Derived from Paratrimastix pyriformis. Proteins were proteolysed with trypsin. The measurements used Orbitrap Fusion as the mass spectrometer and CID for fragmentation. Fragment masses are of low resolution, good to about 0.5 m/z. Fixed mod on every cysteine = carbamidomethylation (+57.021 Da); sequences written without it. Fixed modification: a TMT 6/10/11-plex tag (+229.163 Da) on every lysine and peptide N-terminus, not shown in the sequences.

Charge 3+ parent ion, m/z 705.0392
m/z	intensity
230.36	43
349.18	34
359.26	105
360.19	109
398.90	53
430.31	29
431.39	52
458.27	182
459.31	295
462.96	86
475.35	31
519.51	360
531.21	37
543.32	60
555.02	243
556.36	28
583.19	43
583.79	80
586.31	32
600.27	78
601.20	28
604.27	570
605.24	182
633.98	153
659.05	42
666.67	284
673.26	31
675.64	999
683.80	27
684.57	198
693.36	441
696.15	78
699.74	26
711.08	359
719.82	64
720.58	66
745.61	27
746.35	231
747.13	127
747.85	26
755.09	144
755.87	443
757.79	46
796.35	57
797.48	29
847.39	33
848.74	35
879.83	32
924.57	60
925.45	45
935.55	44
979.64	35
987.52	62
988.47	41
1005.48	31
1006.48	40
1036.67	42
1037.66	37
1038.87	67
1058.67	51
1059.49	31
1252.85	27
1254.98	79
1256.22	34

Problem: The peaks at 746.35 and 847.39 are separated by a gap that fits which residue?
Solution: The gap equals 101.04 and corresponds to threonine (T), which has a residue mass of 101.05.

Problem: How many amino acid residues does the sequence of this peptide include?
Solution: The peptide is 20 residues long.

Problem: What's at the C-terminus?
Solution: Arginine, i.e. R.

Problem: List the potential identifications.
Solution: GNAAGPVQIAGTTAAPTCAR (99%)

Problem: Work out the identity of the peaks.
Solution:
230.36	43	n/a
349.18	34	n/a
359.26	105	n/a
360.19	109	n/a
398.90	53	n/a
430.31	29	n/a
431.39	52	n/a
458.27	182	n/a
459.31	295	n/a
462.96	86	b8(2+)
475.35	31	n/a
519.51	360	b9(2+)
531.21	37	n/a
543.32	60	b4
555.02	243	b10(2+)
556.36	28	n/a
583.19	43	n/a
583.79	80	n/a
586.31	32	n/a
600.27	78	b5
601.20	28	b5 M+1
604.27	570	y5
605.24	182	y5 M+1
633.98	153	b12(2+)
659.05	42	n/a
666.67	284	n/a
673.26	31	n/a
675.64	999	b13-H2O(2+) or y6
683.80	27	n/a
684.57	198	b13(2+)
693.36	441	n/a
696.15	78	n/a
699.74	26	n/a
711.08	359	b14-H2O(2+)
719.82	64	n/a
720.58	66	n/a
745.61	27	n/a
746.35	231	y7
747.13	127	n/a
747.85	26	n/a
755.09	144	n/a
755.87	443	b15(2+)
757.79	46	n/a
796.35	57	b7
797.48	29	b7 M+1
847.39	33	y8
848.74	35	n/a
879.83	32	n/a
924.57	60	b8
925.45	45	b8 M+1
935.55	44	n/a
979.64	35	n/a
987.52	62	n/a
988.47	41	n/a
1005.48	31	y10
1006.48	40	n/a
1036.67	42	n/a
1037.66	37	n/a
1038.87	67	n/a
1058.67	51	n/a
1059.49	31	n/a
1252.85	27	n/a
1254.98	79	n/a
1256.22	34	n/a

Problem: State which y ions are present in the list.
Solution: y5, y7, y8 and y10.

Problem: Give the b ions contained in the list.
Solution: b4, b5, b7, b8, b9, b10, b12, b13 and b15.